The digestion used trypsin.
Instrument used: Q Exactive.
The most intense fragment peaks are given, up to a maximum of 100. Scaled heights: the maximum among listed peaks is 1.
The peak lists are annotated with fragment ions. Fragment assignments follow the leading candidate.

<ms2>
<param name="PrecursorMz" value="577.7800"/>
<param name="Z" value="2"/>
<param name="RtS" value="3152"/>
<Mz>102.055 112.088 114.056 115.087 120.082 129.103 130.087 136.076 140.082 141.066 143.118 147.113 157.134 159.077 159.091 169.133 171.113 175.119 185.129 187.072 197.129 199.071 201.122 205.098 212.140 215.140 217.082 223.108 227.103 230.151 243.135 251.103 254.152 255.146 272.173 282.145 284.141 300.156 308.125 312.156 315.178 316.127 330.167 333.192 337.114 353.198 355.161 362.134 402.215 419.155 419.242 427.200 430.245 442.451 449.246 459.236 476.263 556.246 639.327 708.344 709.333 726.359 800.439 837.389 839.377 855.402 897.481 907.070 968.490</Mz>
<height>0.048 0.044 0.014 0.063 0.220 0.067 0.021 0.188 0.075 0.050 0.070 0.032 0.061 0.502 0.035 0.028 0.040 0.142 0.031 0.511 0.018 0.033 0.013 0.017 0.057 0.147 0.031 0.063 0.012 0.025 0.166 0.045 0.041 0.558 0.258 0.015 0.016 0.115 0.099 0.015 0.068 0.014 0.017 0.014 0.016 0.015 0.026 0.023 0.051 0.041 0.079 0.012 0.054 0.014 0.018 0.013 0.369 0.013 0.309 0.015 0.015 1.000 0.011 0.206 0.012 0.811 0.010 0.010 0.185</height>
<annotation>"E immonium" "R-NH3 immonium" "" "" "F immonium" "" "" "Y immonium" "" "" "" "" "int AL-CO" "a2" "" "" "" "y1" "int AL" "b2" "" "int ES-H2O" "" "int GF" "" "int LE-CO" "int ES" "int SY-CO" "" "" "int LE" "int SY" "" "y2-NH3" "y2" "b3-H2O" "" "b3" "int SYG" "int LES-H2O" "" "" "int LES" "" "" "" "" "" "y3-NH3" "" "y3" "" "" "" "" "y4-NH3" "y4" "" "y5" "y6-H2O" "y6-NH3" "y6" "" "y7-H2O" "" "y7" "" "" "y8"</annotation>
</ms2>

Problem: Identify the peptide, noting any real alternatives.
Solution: DALESYGFPR (firm, 99%)